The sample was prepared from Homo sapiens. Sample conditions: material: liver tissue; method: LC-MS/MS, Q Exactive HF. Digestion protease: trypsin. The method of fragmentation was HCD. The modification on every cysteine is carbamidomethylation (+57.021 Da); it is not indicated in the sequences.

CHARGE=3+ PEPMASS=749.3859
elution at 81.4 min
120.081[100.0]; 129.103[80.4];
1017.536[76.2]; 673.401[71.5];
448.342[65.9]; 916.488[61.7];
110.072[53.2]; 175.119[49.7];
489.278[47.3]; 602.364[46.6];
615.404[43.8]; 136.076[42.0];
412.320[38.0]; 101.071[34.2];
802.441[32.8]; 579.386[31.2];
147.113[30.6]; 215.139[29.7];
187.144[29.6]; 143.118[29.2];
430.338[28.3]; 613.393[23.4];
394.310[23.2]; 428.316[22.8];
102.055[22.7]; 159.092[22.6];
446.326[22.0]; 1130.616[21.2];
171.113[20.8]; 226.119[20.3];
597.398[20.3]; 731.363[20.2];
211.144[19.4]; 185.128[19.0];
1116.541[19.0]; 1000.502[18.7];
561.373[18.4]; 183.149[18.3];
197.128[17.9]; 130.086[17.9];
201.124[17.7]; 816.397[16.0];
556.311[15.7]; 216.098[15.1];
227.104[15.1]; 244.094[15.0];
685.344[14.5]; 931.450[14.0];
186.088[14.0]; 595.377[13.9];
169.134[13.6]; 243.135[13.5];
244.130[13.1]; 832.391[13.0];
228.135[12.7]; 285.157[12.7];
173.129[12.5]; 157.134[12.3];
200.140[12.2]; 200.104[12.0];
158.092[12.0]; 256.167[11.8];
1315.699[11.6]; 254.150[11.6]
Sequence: DKQALEM(+15.99)VGQITNEALSNIR
Estimated confidence: firm, 99%
Elemental formula: C93H160N28O34S
Monoisotopic mass: 2245.1372 Da
Share of listed intensity explained: 36%
Organism: Homo sapiens
Precursor neutral mass: 2245.136 Da
Stretches of unproven order: D1-K2, Q3-L5, E6-M7, G9-Q10, S17-I19
Ions assigned: 101.071: Imm-Q, 102.055: Imm-E, 158.092: y1-NH3, 175.119: y1, 226.119: b2-H2O, 227.104: b2-NH3, 244.130: b2, 285.157: internal VGQ, 489.278: y4, 556.311: b5, 602.364: y5, 673.401: y6, 802.441: y7, 832.391: b7, 916.488: y8, 931.450: b8, 1000.502: y9-NH3, 1017.536: y9, 1116.541: b10, 1130.616: y10, 1315.699: y12